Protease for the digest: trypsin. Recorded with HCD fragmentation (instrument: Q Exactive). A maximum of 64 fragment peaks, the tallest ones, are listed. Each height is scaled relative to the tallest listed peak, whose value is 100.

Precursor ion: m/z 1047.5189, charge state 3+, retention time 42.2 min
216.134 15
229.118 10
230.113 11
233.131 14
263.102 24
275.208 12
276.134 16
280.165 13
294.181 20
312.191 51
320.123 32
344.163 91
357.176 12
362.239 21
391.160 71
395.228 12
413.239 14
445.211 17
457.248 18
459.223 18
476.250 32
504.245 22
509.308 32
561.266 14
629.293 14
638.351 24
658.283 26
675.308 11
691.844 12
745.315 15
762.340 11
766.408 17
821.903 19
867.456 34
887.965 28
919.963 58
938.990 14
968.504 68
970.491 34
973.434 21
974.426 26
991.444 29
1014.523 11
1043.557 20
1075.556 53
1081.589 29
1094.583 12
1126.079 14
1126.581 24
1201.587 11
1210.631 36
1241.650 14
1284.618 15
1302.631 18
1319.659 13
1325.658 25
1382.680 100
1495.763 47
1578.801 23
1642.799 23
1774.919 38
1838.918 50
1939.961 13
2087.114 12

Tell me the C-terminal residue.
Residue: lysine (K).

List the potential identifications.
1. AGFDLGNSQTPITPVM[Oxidation]IGDEITTQEFSKK 99%

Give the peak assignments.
{"216.134": "internal SK", "229.118": "internal DL", "230.113": "internal QT", "263.102": "internal FD", "275.208": "y2", "276.134": "b3", "294.181": "internal TPI-H2O", "312.191": "internal TPI", "320.123": "internal GFD", "344.163": "internal PVM[Oxidation]", "362.239": "y3", "391.160": "b4", "413.239": "internal TPIT", "445.211": "internal TPVM[Oxidation]", "457.248": "internal PVM[Oxidation]I", "476.250": "a5", "504.245": "b5", "509.308": "y4", "561.266": "b6", "629.293": "internal PVM[Oxidation]IGD", "638.351": "y5", "658.283": "b7-NH3", "675.308": "b7", "691.844": "y12(2+)", "745.315": "b8-NH3", "762.340": "b8", "766.408": "y6", "821.903": "y14(2+)", "867.456": "y7", "887.965": "y16-CH4SO(2+)", "919.963": "y16(2+)", "968.504": "y8", "970.491": "y17(2+)", "973.434": "b10-H2O", "974.426": "b10-NH3", "991.444": "b10", "1043.557": "y19-CH4SO(2+)", "1075.556": "y19(2+)", "1081.589": "y9", "1126.079": "y20(2+)", "1126.581": "y20(2+)+i", "1201.587": "b12", "1210.631": "y10", "1284.618": "b13-H2O", "1302.631": "b13", "1325.658": "y11", "1382.680": "y12", "1495.763": "y13", "1578.801": "y14-CH4SO", "1642.799": "y14", "1774.919": "y16-CH4SO", "1838.918": "y16", "1939.961": "y17"}

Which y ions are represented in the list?
y2, y3, y4, y5, y6, y7, y8, y9, y10, y11, y12, y13, y14, y16, y17, y19 and y20.

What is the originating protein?
8-amino-7-oxononanoate synthase (COPRO5265_1289, B5Y9Z4, Coprothermobacter proteolyticus), residues 310 to 338.

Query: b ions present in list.
b3, b4, b5, b6, b7, b8, b10, b12 and b13.

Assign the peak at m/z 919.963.
The ion observed at m/z 919.963 is y16(2+). It represents the last 16 residues (PVMIGDEITTQEFSKK), charge 2+.